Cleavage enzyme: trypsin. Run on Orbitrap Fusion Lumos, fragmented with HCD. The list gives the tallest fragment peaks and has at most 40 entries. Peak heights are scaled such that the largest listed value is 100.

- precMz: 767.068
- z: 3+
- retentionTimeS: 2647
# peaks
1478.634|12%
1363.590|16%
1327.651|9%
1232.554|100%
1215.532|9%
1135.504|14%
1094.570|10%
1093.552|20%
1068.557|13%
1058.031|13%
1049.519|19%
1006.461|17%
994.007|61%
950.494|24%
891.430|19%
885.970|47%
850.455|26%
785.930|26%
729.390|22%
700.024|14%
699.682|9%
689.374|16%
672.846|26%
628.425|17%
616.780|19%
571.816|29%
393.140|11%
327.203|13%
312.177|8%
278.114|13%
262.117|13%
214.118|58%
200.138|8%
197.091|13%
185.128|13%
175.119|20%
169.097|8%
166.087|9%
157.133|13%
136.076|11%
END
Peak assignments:
m/z 175.119: y1+ +R
m/z 628.425: y5+
m/z 571.816: y10++
m/z 672.846: y12++ +SD
m/z 729.390: y13++ +I
m/z 785.930: y14++ +L
m/z 850.455: y15++ +E
m/z 885.970: y16++ +A
m/z 950.494: y17++ +E
m/z 994.007: y18++ +S
m/z 1058.031: y19++ +Q
m/z 1093.552: y20++ +A
m/z 185.128: b2+ +IA
m/z 1327.651: y12-NH3+
m/z 1049.519: y19-NH3++
m/z 157.133: a2+
Peptide call: IAQSEAELISDEAQADLALRR (99%)
Modifications: none | Intensity explained: 47% | Bond coverage: 12 of 20 | Order taken from the database: S10-D11, E12-D16, L17-R20